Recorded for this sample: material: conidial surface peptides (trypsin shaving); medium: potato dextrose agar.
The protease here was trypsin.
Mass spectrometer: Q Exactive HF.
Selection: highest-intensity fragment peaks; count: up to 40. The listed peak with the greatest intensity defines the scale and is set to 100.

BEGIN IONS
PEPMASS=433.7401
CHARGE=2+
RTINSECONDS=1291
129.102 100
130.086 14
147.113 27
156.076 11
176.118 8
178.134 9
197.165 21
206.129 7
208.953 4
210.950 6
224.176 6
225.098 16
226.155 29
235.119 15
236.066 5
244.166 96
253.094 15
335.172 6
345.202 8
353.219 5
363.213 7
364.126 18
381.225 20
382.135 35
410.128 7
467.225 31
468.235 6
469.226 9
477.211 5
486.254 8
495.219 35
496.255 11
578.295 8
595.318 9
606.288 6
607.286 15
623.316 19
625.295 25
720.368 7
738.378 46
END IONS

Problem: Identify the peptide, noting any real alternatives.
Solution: LTVGDHPK
Probability correct: 95%

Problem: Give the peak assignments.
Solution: 147.113 is y1; 244.166 is y2; 381.225 is y3; 496.255 is y4; 486.254 is b5; 623.316 is b6; 720.368 is b7; 129.102 is y1-H2O; 130.086 is y1-NH3; 226.155 is y2-H2O; 363.213 is y3-H2O; 353.219 is b4-H2O; 595.318 is a6

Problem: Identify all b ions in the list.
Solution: b5, b6 and b7.